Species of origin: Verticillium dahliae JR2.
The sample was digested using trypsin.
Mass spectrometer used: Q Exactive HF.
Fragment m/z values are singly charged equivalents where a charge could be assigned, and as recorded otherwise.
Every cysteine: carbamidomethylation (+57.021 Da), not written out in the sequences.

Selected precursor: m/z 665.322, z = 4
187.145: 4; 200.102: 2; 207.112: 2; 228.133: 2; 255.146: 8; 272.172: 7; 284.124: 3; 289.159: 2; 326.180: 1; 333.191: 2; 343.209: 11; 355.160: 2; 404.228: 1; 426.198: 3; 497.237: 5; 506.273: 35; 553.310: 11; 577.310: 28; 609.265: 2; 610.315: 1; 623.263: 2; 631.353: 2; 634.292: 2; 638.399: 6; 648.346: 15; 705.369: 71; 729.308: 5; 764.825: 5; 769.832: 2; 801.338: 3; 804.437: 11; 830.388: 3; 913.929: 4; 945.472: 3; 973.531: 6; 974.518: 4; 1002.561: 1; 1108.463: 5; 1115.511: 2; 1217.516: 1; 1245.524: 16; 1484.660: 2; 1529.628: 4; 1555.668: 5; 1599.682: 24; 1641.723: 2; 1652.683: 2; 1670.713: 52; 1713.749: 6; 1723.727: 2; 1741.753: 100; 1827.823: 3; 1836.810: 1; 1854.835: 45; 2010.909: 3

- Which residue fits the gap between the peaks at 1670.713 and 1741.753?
  The two peaks differ by 71.040; this matches alanine (A), residue mass 71.037.

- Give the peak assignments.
  272.17 -> y2 +PR | 343.21 -> y3 +A | 506.27 -> y4 +Y | 577.31 -> y5 +A | 289.16 -> y5²⁺ | 648.35 -> y6 +A | 705.37 -> y7 +G | 804.44 -> y8 +V | 1108.46 -> b10 | 1245.52 -> b11 +H | 623.26 -> b11²⁺ | 729.31 -> b13²⁺ +PD | 764.83 -> b14²⁺ +A | 1599.68 -> b15 +A | 1670.71 -> b16 +A | 1741.75 -> b17 +A | 1854.84 -> b18 +L | 255.15 -> y2-NH3 | 326.18 -> y3-NH3 | 945.47 -> y19-NH3²⁺ | 1713.75 -> a17 | 200.10 -> int GAA | 228.13 -> int NI | 284.12 -> int PDA | 355.16 -> int PDAA | 426.20 -> int PDAAA | 497.24 -> int PDAAAA

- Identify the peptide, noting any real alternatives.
  1. ADQGQHDENIHPDAAAALVGAAYAPR - 99%